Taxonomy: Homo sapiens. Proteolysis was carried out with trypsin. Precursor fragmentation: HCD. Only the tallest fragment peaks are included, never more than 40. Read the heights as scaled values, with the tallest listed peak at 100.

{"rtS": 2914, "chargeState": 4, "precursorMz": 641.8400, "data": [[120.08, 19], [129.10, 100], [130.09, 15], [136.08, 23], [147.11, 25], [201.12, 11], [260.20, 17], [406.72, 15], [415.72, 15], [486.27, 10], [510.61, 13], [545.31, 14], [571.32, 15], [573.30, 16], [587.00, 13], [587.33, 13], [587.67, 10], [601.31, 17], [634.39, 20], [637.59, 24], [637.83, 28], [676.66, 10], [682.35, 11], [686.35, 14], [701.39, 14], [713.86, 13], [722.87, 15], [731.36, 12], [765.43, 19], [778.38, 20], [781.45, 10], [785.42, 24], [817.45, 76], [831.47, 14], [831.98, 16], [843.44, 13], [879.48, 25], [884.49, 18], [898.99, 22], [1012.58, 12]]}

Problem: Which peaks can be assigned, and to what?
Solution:
y1 +K: 147.11
y2 +L: 260.20
y5 +NFL: 634.39
y6 +M: 765.43
y7 +N: 879.48
b4: 486.27
b5 +S: 573.30
b6 +K: 701.39
b7^2+ +E: 415.72
b10^2+ +EEL: 601.31
b12^2+ +KD: 722.87
b14^2+ +IQ: 843.44
b18^3+: 731.36
y1-H2O: 129.10
y1-NH3: 130.09
b7-H2O^2+: 406.72
b12-H2O^2+: 713.86
prec-NH3^4+: 637.59
F immonium: 120.08
prec-NH3^4+ iso1: 637.83

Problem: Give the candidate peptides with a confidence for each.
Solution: DRLTSKEEELKDIQNMNFLLK
Estimated confidence: 99%

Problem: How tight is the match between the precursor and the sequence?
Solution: Taking 641.8402 as the calculated m/z, the error equals -0.3 ppm.

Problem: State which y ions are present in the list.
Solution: y1, y2, y5, y6 and y7.

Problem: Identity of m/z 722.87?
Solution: At m/z 722.87 the ion is b12^2+, which denotes the first 12 residues (DRLTSKEEELKD), charge 2+.

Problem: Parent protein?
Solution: Kinectin (KTN1, Q86UP2), residues 628 to 648.